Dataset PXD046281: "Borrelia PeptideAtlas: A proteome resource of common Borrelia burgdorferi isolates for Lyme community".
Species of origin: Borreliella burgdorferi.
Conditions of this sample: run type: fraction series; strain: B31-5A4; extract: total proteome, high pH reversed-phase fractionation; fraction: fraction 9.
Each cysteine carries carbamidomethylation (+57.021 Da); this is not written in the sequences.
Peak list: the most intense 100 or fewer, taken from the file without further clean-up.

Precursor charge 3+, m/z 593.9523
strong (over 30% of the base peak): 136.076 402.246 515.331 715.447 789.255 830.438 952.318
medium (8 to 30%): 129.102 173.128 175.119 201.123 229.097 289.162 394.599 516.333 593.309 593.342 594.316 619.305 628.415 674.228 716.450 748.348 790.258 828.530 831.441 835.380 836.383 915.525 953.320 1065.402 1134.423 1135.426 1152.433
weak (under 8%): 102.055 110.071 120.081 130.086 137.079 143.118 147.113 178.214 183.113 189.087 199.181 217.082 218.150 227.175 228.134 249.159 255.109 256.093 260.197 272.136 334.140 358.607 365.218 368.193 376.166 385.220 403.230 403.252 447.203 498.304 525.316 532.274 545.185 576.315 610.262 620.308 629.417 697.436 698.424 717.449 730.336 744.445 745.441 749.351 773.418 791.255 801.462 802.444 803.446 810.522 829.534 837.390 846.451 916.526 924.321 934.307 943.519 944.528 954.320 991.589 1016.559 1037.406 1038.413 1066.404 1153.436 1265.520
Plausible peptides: no reliable match